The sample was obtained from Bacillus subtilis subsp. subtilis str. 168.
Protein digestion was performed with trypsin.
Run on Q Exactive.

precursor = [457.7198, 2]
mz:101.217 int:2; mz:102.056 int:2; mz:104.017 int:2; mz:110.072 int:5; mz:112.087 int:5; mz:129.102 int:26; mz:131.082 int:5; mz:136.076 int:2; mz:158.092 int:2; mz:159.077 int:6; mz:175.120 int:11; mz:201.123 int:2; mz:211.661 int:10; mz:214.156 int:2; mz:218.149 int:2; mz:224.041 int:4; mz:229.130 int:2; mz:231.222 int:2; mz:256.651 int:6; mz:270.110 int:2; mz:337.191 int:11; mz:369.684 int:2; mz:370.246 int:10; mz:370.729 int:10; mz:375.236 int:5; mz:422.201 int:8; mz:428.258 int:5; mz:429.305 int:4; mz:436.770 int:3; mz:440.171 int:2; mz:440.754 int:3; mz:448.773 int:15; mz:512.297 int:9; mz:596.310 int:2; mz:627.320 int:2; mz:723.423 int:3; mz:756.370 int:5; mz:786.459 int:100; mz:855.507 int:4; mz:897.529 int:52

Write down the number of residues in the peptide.
The peptide has 8 residues.

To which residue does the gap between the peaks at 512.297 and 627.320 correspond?
The two peaks differ by 115.023; this matches asparagine (N) with deamidation, residue mass 115.027.

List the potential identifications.
ASEN[+0.9840]HSLR (99%)

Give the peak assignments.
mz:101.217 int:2 unassigned; mz:102.056 int:2 E immonium; mz:104.017 int:2 unassigned; mz:110.072 int:5 H immonium; mz:112.087 int:5 R-NH3 immonium; mz:129.102 int:26 unassigned; mz:131.082 int:5 a2; mz:136.076 int:2 unassigned; mz:158.092 int:2 y1-NH3; mz:159.077 int:6 b2; mz:175.120 int:11 y1; mz:201.123 int:2 unassigned; mz:211.661 int:10 unassigned; mz:214.156 int:2 unassigned; mz:218.149 int:2 unassigned; mz:224.041 int:4 unassigned; mz:229.130 int:2 unassigned; mz:231.222 int:2 unassigned; mz:256.651 int:6 y4^2; mz:270.110 int:2 b3-H2O; mz:337.191 int:11 unassigned; mz:369.684 int:2 y6-H2O^2; mz:370.246 int:10 unassigned; mz:370.729 int:10 unassigned; mz:375.236 int:5 y3; mz:422.201 int:8 y7^2; mz:428.258 int:5 unassigned; mz:429.305 int:4 unassigned; mz:436.770 int:3 unassigned; mz:440.171 int:2 unassigned; mz:440.754 int:3 unassigned; mz:448.773 int:15 unassigned; mz:512.297 int:9 y4; mz:596.310 int:2 unassigned; mz:627.320 int:2 y5; mz:723.423 int:3 unassigned; mz:756.370 int:5 y6; mz:786.459 int:100 unassigned; mz:855.507 int:4 unassigned; mz:897.529 int:52 unassigned

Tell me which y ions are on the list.
y1, y3, y4, y5, y6 and y7.